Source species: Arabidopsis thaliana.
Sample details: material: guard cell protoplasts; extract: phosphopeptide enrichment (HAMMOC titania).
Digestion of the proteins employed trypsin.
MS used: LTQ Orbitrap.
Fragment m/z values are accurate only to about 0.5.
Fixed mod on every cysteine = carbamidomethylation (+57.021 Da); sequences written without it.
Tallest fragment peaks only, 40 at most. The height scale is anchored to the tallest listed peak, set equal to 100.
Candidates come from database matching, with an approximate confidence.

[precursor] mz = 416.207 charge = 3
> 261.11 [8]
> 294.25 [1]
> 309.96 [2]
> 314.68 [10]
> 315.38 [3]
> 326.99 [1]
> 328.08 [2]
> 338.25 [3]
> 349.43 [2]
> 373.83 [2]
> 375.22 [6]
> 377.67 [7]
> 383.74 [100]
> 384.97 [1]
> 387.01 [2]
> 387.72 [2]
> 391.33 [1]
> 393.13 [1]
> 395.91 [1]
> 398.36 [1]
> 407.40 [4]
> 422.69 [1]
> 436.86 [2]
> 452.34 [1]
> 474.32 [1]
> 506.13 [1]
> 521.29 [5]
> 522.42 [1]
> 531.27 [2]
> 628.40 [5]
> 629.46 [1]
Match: RHSAS(+79.97)PGVSIR
Posterior probability: 0.95
Mods: phosphorylation on S5 | Chemical formula: C48H84N19O18P | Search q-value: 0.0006 | Precursor neutral mass: 1245.599 Da
Ion assignments:
- precursor-H3PO4^3, 383.74
- y6^2, 314.68
- b5-H3PO4^2, 261.11
- y3, 375.22
- b5-H3PO4, 521.29
- y6, 628.40
- b7-H3PO4^2, 338.25
- y7-H3PO4^2, 349.43
- y6+i, 629.46
- b5-H3PO4+i, 522.42